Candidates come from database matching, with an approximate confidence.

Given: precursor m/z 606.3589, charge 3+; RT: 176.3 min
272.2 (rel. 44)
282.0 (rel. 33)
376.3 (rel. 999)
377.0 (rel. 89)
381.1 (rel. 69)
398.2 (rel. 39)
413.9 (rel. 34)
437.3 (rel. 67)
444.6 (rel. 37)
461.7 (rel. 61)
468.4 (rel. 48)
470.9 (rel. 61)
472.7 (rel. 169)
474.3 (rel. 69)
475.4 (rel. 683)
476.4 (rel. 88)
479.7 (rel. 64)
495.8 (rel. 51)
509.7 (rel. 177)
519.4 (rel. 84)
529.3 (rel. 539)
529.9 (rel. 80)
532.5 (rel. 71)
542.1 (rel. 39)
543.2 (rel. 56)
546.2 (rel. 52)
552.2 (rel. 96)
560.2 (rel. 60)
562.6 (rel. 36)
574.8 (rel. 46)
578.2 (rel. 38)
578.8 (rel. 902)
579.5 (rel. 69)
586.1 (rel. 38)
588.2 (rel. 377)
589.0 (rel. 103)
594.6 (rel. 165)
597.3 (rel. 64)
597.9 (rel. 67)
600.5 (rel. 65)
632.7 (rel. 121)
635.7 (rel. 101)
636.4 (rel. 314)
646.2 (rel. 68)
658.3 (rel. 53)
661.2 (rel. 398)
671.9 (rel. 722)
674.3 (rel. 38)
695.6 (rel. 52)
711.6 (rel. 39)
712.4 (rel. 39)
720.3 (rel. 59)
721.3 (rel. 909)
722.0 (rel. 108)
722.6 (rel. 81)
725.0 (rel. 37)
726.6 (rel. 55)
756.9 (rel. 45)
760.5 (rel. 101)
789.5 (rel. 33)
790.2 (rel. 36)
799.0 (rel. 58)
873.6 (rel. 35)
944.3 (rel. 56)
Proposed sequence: (tmt)-DMGIINALVDAVK(tmt), firm, 99%
PTMs: a TMT 6/10/11-plex tag on the N-terminus and a TMT 6/10/11-plex tag on K13
Molecular formula: C75[13C]8H143N17[15N]2O23S
Explained intensity: 58%
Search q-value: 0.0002
Protein's organism: Paratrimastix pyriformis
Neutral mass: 1816.055 Da
Annotation:
376.3	y1+
472.7	b7++ or y7++
475.4	y2+
476.4	y2+ iso1
529.3	b8++
578.8	b9++
636.4	b10++
671.9	b11++ or y11++
721.3	b12++
760.5	y5+
873.6	y6+

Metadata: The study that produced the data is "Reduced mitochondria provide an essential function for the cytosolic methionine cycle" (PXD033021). Sample organism: Paratrimastix pyriformis. Sample conditions: material: cells; tmt channels: differential centrifugation subcellular fractions (LOPIT). Peptides were generated by digestion with trypsin. Data were collected with CID fragmentation on Orbitrap Fusion. Fragment tolerance: 0.5 m/z.